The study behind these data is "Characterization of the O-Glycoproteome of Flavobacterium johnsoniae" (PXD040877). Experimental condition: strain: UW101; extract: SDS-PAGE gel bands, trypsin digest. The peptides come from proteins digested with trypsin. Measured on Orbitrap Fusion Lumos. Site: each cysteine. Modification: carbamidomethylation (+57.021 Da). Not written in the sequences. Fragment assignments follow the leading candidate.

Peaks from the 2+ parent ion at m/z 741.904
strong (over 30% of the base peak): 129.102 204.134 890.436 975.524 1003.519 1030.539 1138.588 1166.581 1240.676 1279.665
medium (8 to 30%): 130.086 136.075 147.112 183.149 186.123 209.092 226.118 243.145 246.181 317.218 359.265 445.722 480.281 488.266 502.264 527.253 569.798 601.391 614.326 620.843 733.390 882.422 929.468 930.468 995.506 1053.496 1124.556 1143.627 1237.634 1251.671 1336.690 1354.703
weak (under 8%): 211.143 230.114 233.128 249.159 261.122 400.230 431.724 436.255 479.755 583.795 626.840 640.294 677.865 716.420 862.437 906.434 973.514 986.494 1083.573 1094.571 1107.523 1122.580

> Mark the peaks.
- y1, 147.112
- y2, 204.134
- y3, 317.218
- y4, 480.281
- y9, 1083.573
- b3, 400.230
- b5, 614.326
- b7, 890.436
- b7++, 445.722
- b8, 1003.519
- b8++, 502.264
- b9, 1166.581
- b9++, 583.795
- b10, 1279.665
- b11, 1336.690
- y1-H2O, 129.102
- y1-NH3, 130.086
- y2-H2O, 186.123
- b8-NH3, 986.494
- a7, 862.437
- a8, 975.524
- a9, 1138.588
- a10, 1251.671
- p-NH3++, 733.390
- immonium Y, 136.075

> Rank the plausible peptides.
  RKDVDEFIYIGK (confident)
Probable co-eluting peptide: KNPLGQEDIEIVK (2+, m/z 741.91): b2 243.145, y2 246.181, y3 359.265, y5 601.391, y6 716.420, y8 973.514, y9 1030.539, b10 1124.556, y10 1143.627, b11 1237.634, y11 1240.676